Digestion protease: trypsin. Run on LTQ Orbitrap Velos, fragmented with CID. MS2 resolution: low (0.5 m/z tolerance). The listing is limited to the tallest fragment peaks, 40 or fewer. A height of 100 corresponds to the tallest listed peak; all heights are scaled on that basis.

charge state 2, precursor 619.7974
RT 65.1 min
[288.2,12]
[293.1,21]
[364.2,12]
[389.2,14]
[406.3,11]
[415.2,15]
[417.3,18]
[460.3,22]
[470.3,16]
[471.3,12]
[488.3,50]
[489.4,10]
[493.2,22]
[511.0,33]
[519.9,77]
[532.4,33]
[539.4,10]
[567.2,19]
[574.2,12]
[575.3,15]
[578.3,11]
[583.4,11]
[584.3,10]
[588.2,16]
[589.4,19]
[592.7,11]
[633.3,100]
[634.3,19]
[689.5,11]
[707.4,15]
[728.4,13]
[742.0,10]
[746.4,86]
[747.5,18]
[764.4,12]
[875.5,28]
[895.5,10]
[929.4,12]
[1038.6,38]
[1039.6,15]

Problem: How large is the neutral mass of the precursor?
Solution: In daltons, 1237.580, from (m/z − 1.00728) × 2.

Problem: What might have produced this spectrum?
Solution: AEYELTDELR - 99%

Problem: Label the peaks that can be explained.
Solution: y2 288.2 | b3 364.2 | y3 417.3 | b4 493.2 | y8-H2O²⁺ 511.0 | y8²⁺ 519.9 | y4 532.4 | a5 578.3 | b5-H2O 588.2 | y5 633.3 | y5 M+1 634.3 | b6 707.4 | y6-H2O 728.4 | y6 746.4 | y6 M+1 747.5 | y7 875.5 | y8 1038.6 | y8 M+1 1039.6

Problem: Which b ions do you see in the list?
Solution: b3, b4 and b6.